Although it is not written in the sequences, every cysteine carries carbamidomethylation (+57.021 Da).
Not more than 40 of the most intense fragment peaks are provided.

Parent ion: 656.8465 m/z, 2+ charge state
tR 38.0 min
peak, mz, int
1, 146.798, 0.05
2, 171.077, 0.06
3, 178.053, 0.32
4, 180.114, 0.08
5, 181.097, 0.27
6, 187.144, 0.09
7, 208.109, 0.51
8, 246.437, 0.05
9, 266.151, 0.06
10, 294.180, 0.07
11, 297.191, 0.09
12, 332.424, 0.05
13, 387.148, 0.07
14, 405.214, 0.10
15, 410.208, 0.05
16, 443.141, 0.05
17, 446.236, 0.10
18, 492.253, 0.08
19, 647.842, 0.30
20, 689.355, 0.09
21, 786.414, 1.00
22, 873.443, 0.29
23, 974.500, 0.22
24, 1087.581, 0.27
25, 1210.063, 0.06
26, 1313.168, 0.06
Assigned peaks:
- y4, 446.236
- y7 +GSV, 689.355
- y8 +P, 786.414
- y9 +S, 873.443
- y10 +T, 974.500
- y11 +L, 1087.581
- b2-H2O, 208.109
- precursor-H2O(2+), 647.842
Proposed peptides:
1) QPLTSPGSVSPSR (0.99)
Modified residues: none | Chemical formula: C55H93N17O20 | Precursor error: +0.1 ppm | Protein: Dematin (DMTN, Q08495) | Position in protein: 7-19 | Organism: Homo sapiens

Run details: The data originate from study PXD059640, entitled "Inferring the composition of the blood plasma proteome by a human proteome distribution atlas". Material from Homo sapiens was analysed. The protease used was trypsin. The peptide ions were fragmented by HCD; the mass spectrometer was Q Exactive.